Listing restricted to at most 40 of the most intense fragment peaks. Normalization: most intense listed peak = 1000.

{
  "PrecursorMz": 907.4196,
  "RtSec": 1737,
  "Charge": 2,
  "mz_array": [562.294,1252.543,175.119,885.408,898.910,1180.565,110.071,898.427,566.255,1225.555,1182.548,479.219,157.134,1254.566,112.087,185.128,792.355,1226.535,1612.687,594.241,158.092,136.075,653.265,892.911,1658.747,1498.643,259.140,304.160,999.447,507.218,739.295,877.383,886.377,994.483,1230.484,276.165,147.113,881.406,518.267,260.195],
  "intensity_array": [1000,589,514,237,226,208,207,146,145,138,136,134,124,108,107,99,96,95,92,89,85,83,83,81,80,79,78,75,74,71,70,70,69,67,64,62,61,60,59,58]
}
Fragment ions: 562.294 is y5+; 1252.543 is b12+; 175.119 is y1+; 898.910 is p-NH3++; 566.255 is a6+; 479.219 is a5+; 157.134 is a2+; 112.087 is Imm-R-NH3; 185.128 is b2+; 1612.687 is y15-NH3+; 594.241 is b6+; 158.092 is y1-NH3+; 1498.643 is y14-NH3+; 259.140 is y2-NH3+; 507.218 is b5+; 994.483 is y9+; 276.165 is y2+; 881.406 is y8+
Putative IDs:
1. IANGESPELFGDGTQTR and a sodium ion in place of a proton (+21.982 Da), position not fixed by the fragments (fairly high)
Neutral mass: 1812.825 Da

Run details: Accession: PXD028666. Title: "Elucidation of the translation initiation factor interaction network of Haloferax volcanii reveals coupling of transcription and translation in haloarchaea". Taxonomy: Haloferax volcanii. Sample conditions: material: cytoplasmic extract, nickel affinity eluate; extract: His6-tag co-affinity isolation, tryptic digest. The proteins were cleaved with trypsin. Fragmentation: HCD; instrument: LTQ Orbitrap Velos.